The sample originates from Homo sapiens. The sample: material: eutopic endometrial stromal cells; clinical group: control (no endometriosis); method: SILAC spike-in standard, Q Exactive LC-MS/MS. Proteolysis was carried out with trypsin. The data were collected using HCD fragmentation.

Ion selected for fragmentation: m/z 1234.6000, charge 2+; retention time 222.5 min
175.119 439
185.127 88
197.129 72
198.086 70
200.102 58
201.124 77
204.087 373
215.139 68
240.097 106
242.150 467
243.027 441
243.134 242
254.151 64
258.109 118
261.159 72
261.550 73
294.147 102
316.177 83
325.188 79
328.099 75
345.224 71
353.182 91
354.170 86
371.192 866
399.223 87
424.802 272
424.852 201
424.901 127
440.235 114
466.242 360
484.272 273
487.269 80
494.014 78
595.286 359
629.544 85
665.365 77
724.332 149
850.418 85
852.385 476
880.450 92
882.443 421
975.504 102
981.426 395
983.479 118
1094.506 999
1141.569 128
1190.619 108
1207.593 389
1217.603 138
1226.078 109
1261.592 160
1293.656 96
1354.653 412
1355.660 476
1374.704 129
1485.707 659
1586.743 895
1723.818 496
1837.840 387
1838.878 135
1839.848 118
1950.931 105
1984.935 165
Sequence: LQQ(+0.98)LFNHTMFILEQEEYQR
Estimated confidence: possible, 50%
Alternative assignments: LQ(+0.98)QLFNHTMFILEQEEYQR (possible, 45%)
The fragments leave the site open.
Neutral mass: 2467.185 Da
Labelled peaks (best match): y1 = 175.119; y3 = 466.242; y4 = 595.286; y5 = 724.332; y6 = 852.385; y7 = 981.426; y8 = 1094.506; y9 = 1207.593; y10 = 1354.653; y11 = 1485.707; y12 = 1586.743; y13 = 1723.818; y14 = 1837.840; y15 = 1984.935; b2 = 242.150; b3 = 371.192; b4 = 484.272; b7 = 882.443; b8 = 983.479; b10 = 1261.592; b11 = 1374.704; b3-H2O = 353.182; b3-NH3 = 354.170; p-NH3²⁺ = 1226.078; int Q(+0.98)L-CO = 215.139; int Q(+0.98)L = 243.134; int QQ(+0.98) = 258.109; int LF = 261.159; y10 M+1 = 1355.660